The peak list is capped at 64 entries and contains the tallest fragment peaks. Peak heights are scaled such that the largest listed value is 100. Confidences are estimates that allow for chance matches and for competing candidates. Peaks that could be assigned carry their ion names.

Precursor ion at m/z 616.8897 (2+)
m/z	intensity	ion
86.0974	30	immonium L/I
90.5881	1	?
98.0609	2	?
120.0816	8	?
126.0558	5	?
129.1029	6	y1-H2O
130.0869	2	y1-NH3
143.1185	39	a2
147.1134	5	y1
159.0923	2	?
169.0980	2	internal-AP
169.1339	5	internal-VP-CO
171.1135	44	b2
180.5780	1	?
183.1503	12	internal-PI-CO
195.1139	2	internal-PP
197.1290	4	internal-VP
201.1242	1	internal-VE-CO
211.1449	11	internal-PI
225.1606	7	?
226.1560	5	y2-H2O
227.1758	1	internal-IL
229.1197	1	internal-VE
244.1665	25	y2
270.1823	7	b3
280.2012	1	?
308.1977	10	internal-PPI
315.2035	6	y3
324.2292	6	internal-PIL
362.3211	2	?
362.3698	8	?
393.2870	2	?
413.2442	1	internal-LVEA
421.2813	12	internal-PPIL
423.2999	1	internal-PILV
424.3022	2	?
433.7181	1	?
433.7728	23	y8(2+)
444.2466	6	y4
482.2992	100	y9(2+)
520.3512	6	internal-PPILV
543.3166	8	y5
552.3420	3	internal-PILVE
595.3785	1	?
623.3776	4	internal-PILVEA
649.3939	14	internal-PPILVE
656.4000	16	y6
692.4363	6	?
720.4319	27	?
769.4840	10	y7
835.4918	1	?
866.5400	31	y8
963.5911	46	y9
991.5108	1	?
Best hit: GIVPPILVEAPK (confidence 0.99)
Calculated mass: 1231.7540 Da
Error: +8.8 ppm
Share of listed intensity explained: 87%
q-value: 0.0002
Order not fixed by the main ion series: G1-I2

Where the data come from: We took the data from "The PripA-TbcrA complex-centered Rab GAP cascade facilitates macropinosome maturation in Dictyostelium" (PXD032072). The material is from Dictyostelium discoideum. The enzyme used for digestion was trypsin. The spectra come from Q Exactive, and fragmentation was by HCD.